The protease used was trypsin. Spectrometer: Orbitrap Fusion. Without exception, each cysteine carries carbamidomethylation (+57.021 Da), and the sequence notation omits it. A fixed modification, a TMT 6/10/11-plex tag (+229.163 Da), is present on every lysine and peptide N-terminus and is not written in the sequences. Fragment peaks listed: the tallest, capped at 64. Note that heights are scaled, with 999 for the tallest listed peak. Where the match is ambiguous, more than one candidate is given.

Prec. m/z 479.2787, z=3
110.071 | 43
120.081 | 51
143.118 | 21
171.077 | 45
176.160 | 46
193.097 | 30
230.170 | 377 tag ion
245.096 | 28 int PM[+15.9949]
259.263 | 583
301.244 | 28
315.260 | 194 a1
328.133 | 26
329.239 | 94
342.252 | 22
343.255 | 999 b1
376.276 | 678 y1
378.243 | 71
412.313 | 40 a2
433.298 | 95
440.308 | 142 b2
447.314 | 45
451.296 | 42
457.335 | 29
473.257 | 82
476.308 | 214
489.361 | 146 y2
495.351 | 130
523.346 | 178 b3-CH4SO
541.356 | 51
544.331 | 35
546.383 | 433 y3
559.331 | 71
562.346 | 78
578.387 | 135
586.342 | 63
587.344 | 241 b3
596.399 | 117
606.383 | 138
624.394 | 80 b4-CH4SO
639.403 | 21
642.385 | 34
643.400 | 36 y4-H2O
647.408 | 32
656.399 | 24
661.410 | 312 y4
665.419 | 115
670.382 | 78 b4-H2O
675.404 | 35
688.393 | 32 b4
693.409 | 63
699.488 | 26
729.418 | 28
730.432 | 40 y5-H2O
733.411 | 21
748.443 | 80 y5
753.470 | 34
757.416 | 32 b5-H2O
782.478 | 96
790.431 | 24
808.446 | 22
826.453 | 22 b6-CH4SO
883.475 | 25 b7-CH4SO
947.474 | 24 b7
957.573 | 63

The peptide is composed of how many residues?
9 residues long.

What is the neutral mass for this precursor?
Multiplying (m/z − 1.00728) by 3 gives a neutral mass of 1434.814 Da.

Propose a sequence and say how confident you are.
IPM[+15.9949]TSDGLK
Confidence in the match: 99%

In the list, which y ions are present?
y1, y2, y3, y4 and y5.